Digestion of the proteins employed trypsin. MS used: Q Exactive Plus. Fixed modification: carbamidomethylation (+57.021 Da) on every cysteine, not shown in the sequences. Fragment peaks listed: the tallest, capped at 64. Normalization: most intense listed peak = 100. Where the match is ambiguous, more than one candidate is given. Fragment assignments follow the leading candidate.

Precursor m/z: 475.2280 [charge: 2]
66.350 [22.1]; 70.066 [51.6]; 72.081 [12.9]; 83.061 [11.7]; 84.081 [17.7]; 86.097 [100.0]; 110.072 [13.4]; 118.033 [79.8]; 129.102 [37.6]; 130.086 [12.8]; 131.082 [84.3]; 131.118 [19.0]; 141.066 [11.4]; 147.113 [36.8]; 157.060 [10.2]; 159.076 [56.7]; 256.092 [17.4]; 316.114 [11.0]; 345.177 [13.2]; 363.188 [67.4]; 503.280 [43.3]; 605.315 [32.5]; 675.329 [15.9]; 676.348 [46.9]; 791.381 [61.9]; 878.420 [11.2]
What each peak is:
147.113	y1
363.188	y3
605.315	y5
676.348	y6
791.381	y7
878.420	y8
159.076	b2
129.102	y1-H2O
130.086	y1-NH3
345.177	y3-H2O
141.066	b2-H2O
256.092	b3-H2O
131.082	a2
316.114	int(DAE)
84.081	immonium K-NH3
86.097	immonium L/I
Candidate peptides:
1) ASDAEISEK: 99%
Modifications: none; Monoisotopic mass: 948.4400 Da; Error: +1.5 ppm; Backbone bonds with an ion: 6 of 8; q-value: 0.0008; Peptide ends: one end was not made by the enzyme; Stretches of unproven order: E5-I6, S7-E8